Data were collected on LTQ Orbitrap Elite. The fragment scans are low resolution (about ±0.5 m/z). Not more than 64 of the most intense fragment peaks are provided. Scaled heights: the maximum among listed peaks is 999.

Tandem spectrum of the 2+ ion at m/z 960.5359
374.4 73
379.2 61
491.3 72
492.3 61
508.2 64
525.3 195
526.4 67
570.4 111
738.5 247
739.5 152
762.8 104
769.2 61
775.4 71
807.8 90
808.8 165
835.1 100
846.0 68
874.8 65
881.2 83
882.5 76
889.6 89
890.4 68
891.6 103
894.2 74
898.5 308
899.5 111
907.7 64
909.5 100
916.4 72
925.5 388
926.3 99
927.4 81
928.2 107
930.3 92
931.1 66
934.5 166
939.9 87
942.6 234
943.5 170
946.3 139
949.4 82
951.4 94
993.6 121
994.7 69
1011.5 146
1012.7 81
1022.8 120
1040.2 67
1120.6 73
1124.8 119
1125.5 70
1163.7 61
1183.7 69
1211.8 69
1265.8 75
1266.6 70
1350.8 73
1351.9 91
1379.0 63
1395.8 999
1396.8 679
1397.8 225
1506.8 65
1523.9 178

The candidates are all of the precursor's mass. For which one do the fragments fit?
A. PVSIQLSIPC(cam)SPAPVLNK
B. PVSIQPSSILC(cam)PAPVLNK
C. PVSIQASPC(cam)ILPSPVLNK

PVSIQPSSILC(cam)PAPVLNK, listed as B. Totals of matched b and y ions: 8 for A, 14 for B and 8 for C.

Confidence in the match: 99%
Assigned peaks:
mz,ion
374.4,y_3
379.2,b_4-H2O
508.2,b_5-NH3
525.3,b_5
526.4,b_5 13C
570.4,y_5
738.5,y_7
739.5,y_7 13C
762.8,y_14^2
891.6,b_9-H2O
898.5,y_8
899.5,y_8 13C
909.5,b_9
951.4,precursor-H2O^2
1011.5,y_9
1012.7,y_9 13C
1022.8,b_10
1124.8,y_10
1211.8,y_11
1350.8,b_13
1395.8,y_13
1396.8,y_13 13C
1506.8,y_14-NH3
1523.9,y_14